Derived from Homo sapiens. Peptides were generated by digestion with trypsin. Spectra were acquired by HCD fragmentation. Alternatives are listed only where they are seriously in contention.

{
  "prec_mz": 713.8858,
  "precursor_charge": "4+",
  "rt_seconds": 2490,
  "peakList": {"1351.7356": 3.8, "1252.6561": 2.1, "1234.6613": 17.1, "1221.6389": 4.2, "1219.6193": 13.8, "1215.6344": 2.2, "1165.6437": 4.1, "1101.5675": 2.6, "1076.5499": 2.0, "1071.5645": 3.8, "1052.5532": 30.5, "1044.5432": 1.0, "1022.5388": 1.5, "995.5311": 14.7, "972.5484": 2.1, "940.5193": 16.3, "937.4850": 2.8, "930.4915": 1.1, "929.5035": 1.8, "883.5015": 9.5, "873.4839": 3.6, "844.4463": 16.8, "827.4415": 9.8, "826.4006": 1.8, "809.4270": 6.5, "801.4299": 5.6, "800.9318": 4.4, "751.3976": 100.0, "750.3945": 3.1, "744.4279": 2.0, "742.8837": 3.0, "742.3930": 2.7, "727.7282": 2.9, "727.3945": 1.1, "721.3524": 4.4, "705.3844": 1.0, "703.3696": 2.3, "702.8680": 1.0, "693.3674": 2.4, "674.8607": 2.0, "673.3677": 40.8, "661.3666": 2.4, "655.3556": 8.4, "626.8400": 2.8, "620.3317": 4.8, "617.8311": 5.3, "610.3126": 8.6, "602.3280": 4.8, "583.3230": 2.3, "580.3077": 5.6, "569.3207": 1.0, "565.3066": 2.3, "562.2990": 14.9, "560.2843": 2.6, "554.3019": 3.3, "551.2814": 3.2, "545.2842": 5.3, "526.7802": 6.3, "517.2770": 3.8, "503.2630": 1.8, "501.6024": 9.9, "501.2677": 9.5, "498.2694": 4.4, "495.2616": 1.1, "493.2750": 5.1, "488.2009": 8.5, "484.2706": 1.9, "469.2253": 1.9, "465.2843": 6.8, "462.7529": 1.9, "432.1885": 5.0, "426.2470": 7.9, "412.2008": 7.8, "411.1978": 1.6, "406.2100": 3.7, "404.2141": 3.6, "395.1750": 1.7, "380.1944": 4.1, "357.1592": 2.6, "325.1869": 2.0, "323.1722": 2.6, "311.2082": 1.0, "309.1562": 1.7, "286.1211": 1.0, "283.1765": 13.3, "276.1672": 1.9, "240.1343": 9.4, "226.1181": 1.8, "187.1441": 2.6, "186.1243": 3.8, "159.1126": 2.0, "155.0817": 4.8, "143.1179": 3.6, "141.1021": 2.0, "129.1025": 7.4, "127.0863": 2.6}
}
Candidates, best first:
* GPPGPPGIPGPAGISVPGKPGQQGPTGAPGPR: strong, 85%
* PGPGPPGIPGPAGISVPGKPGQQGPTGAPGPR: very weak, 15%
These differ by one swap of neighbours.
Modifications: none
Monoisotopic mass: 2851.5093 Da
Error: +1.7 ppm
Taxon: Homo sapiens
Observed mass: 2851.514 Da
Order not shown by the fragments: G1-P2, P3-G4, P9-G10, P11-A12, G18-K19, P20-Q22, G24-P25, G27-A28, P29-R32
Peak assignments under the best match: 751.3976 = y16(2+), 673.3677 = b8, 1052.5532 = b13, 1234.6613 = b15-18, 844.4463 = y18(2+), 995.5311 = b12, 1219.6193 = y13, 283.1765 = internal-PGK, 501.6024 = y16(3+) 13C, 827.4415 = b10, 501.2677 = y16(3+), 610.3126 = y13(2+), 655.3556 = y7, 426.2470 = y4, 809.4270 = y9, 801.4299 = y17(2+) 13C, 493.2750 = internal-PGPAGI, 155.0817 = b2, 800.9318 = y17(2+), 380.1944 = internal-PGPAG, 1165.6437 = b14, 1351.7356 = b16, 186.1243 = internal-GK, 406.2100 = b5, 554.3019 = y6, 742.8837 = y16-17(2+), 937.4850 = y10, 742.3930 = y16-18(2+), 560.2843 = b7, 323.1722 = internal-PGPA, 127.0863 = a2, 565.3066 = internal-PGKPGQ, 1252.6561 = b15, 325.1869 = internal-GIPG, 226.1181 = internal-GPA, 929.5035 = y20(2+), 503.2630 = b6, 309.1562 = b4, 411.1978 = internal-PGQQ, 727.3945 = y24(3+), 702.8680 = y15(2+)